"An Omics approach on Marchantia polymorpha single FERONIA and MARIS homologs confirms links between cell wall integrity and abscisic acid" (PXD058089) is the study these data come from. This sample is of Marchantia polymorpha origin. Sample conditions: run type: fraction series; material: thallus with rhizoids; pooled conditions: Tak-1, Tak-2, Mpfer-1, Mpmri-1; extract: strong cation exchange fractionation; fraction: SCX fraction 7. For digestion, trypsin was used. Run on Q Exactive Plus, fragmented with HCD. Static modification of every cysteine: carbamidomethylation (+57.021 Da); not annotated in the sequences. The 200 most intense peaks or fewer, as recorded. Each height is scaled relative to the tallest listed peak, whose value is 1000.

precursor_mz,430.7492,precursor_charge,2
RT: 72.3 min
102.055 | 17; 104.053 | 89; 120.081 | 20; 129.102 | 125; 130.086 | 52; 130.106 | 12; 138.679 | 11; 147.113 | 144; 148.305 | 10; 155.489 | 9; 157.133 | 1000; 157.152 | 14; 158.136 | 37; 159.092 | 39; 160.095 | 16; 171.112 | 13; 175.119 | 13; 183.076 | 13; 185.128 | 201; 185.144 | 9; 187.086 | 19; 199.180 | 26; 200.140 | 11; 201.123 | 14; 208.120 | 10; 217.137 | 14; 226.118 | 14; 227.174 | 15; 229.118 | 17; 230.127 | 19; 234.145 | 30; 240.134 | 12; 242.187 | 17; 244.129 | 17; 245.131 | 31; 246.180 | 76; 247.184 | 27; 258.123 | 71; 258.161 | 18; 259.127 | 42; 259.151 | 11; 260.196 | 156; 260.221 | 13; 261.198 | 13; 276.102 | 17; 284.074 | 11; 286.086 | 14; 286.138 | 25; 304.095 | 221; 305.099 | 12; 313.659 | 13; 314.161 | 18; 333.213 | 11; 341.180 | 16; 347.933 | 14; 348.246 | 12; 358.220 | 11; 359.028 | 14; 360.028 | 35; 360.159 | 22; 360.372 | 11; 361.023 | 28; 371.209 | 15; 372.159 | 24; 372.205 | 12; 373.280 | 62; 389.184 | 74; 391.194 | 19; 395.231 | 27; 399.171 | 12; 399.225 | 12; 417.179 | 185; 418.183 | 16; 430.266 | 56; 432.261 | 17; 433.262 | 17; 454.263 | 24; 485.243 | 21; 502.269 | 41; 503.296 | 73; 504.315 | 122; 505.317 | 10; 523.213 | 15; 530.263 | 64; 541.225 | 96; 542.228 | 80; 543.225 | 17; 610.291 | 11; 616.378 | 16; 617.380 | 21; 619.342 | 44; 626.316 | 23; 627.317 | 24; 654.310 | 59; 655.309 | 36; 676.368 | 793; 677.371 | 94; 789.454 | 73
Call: ALGDMLLK [very high]
Formula: C38H69N9O11S
Calculated mass: 859.4837 Da
Error: +0.1 ppm
Share of listed intensity explained: 68%
Backbone bonds with an ion: 7 of 7
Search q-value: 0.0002
What each peak is:
- immonium M, 104.053
- y1-H2O, 129.102
- y1-NH3, 130.086
- y1-H2O 13C, 130.106
- y1, 147.113
- a2, 157.133
- a2 13C, 158.136
- internal LG, 171.112
- b2, 185.128
- internal LL-CO, 199.180
- internal ML-CO, 217.137
- internal LL, 227.174
- y2-H2O, 242.187
- internal ML, 245.131
- y2, 260.196
- y2 13C, 261.198
- internal LGD, 286.138
- internal GDM, 304.095
- internal GDM 13C, 305.099
- internal DML, 360.159
- y3, 373.280
- y7 2+, 395.231
- internal LGDM, 417.179
- internal LGDM 13C, 418.183
- y4, 504.315
- y4 13C, 505.317
- y5, 619.342
- y6, 676.368
- y6 13C, 677.371
- y7, 789.454